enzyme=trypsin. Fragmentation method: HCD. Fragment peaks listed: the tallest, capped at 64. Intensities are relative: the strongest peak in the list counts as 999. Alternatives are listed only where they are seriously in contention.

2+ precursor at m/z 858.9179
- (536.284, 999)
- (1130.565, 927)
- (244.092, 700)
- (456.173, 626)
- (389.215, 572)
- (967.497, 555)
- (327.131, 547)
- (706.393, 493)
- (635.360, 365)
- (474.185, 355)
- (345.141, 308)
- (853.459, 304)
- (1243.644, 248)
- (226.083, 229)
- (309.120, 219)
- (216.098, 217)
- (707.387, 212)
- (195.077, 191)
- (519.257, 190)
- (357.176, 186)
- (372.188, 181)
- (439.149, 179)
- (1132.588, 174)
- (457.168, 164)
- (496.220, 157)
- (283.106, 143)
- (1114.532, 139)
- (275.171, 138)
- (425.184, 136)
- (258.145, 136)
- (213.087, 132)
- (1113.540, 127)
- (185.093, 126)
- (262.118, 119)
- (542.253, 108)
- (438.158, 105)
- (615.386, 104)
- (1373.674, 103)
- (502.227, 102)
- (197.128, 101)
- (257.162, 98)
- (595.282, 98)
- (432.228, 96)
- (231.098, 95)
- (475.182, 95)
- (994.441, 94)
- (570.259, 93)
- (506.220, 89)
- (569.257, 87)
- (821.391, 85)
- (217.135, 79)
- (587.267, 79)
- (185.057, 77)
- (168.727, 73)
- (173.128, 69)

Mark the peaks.
b2-H2O+ 213.087
internal TN 216.098
internal NE-H2O 226.083
b2+ 231.098
internal NE 244.092
y2-H2O+ 257.162
y2-NH3+ 258.145
internal NF 262.118
y2+ 275.171
b3-H2O+ 327.131
b3+ 345.141
internal NEI 357.176
y3-NH3+ 372.188
y3+ 389.215
internal YNF 425.184
internal NFAV 432.228
b4-H2O+ 456.173
b4+ 474.185
internal YNFA 496.220
y4-NH3+ 519.257
y4+ 536.284
b5-H2O+ 569.257
b5+ 587.267
y5+ 635.360
y6+ 706.393
y7+ 853.459
y8+ 967.497
y9-NH3+ 1113.540
y9+ 1130.565
y10+ 1243.644

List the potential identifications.
- ETNEIYNFAVFNQK, 0.99

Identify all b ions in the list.
b2, b3, b4 and b5.

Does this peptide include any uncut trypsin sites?
No, none.